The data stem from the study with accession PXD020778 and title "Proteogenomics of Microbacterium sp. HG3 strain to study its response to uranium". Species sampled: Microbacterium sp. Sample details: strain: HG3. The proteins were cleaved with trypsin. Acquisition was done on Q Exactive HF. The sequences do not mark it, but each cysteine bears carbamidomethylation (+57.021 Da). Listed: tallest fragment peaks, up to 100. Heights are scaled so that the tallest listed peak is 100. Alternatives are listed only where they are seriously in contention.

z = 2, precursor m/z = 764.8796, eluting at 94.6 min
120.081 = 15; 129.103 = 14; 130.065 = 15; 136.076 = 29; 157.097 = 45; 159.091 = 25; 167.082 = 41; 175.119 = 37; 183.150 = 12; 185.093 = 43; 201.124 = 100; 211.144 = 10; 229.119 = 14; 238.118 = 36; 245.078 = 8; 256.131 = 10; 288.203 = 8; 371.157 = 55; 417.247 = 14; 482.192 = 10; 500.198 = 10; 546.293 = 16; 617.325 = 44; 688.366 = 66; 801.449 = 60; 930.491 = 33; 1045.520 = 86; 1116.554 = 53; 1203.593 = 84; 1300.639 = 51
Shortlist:
1) DLPSADELAAELER | 99%
Mods: none; Chemical formula: C64H105N17O26; Bond coverage: 11 of 13; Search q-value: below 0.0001; Measured neutral mass: 1527.745 Da; Stretches of unproven order: D1-L2, L12-E13
Peak assignments: {"175.119": "y1", "417.247": "y3", "546.293": "y4", "617.325": "y5", "688.366": "y6", "801.449": "y7", "930.491": "y8", "1045.520": "y9", "1116.554": "y10", "1203.593": "y11", "1300.639": "y12", "229.119": "b2", "201.124": "a2", "157.097": "int. PS-28", "167.082": "int. PS-18", "183.150": "int. LP-28", "185.093": "int. PS", "211.144": "int. LP", "238.118": "int. PSA-18", "245.078": "int. DE", "256.131": "int. PSA", "371.157": "int. PSAD", "500.198": "int. PSADE"}